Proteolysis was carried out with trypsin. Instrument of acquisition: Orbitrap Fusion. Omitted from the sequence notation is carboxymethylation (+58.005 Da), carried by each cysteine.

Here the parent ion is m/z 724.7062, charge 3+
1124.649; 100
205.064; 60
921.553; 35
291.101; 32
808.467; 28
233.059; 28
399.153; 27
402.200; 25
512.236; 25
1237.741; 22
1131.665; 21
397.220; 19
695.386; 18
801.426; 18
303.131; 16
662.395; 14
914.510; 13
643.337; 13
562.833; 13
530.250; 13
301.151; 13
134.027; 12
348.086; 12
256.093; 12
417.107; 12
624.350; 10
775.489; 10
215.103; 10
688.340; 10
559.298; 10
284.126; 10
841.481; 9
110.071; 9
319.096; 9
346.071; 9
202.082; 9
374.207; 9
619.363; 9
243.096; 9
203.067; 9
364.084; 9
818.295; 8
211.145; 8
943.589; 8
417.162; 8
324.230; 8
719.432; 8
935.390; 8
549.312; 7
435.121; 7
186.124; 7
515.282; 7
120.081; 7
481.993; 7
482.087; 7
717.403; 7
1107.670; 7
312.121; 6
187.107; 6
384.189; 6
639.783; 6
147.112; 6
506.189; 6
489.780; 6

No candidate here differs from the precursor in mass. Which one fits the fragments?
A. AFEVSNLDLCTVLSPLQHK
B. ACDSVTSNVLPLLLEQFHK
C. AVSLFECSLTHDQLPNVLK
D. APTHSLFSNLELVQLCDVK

Candidate B, ACDSVTSNVLPLLLEQFHK. Ion types: b and y; matched: 2 for A, 13 for B, 1 for C and 1 for D.

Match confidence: confident, 99%
Peak labels: y9+ (1124.649), a2+ (205.064), b2+ (233.059), VTSN internal (402.200), y10+ (1237.741), y6+ (801.426), TSN internal (303.131), y7+ (914.510), y9++ (562.833), SNV internal (301.151), b3+ (348.086), b4-H2O+ (417.107), y5+ (688.340), y4+ (559.298), Imm-H (110.071), y10++ (619.363), b8-H2O+ (818.295), LPL internal (324.230), b9+ (935.390), b4+ (435.121), Imm-F (120.081), y12-NH3++ (717.403), y1+ (147.112)